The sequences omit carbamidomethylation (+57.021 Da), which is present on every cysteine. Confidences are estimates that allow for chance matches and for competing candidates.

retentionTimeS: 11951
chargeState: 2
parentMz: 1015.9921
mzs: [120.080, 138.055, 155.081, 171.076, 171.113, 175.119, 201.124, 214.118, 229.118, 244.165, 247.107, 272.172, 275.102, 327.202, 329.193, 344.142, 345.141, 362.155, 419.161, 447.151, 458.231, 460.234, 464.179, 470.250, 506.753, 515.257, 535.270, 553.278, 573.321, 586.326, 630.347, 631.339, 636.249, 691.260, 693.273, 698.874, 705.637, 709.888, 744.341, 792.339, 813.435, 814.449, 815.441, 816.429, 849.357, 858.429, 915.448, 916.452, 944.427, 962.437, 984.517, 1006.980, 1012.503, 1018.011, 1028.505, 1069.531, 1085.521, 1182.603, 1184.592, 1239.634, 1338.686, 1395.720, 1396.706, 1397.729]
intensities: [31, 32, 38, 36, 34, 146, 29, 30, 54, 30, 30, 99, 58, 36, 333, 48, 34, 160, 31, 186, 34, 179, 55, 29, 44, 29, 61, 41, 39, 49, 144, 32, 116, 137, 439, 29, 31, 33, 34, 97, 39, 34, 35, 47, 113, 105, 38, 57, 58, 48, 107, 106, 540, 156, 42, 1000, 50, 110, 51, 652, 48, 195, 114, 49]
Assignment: [Carbamyl]-Q[Deamidated]YDGKGVGLGPGPMGLMGPR [75%] or Q[Deamidated]YDGK[Carbamyl]GVGLGPGPMGLMGPR [20%]
The site of the modification is ambiguous.
Source protein: Collagen alpha-2(I) chain (COL1A2, P08123); Position in protein: 80-99; Neutral mass: 2029.970 Da
Peak annotations, assuming the first: 175.119 -> y1+ +R; 272.172 -> y2+ +P; 329.193 -> y3+ +G; 460.234 -> y4+ +M; 573.321 -> y5+ +L; 630.347 -> y6+ +G; 858.429 -> y8+ +PM; 915.448 -> y9+ +G; 1012.503 -> y10+ +P; 506.753 -> y10++; 1069.531 -> y11+ +G; 535.270 -> y11++; 1182.603 -> y12+ +L; 1239.634 -> y13+ +G; 1338.686 -> y14+ +V; 1395.720 -> y15+ +G; 693.273 -> b6+; 792.339 -> b7+ +V; 849.357 -> b8+ +G; 744.341 -> y7-NH3+; 1006.980 -> p-H2O++; 155.081 -> internal GP; 171.113 -> internal GL; 214.118 -> internal GVG; 327.202 -> internal GVGL; 553.278 -> internal PGPMGL

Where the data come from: Sample organism: Homo sapiens. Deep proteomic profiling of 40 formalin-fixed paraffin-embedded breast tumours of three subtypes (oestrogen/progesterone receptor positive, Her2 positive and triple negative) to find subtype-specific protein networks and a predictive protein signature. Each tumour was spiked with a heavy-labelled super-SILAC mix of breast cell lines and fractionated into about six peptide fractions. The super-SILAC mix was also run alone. Sample conditions: material: breast tumour tissue (FFPE) spiked with super-SILAC mix. Ion dissociation was performed by HCD.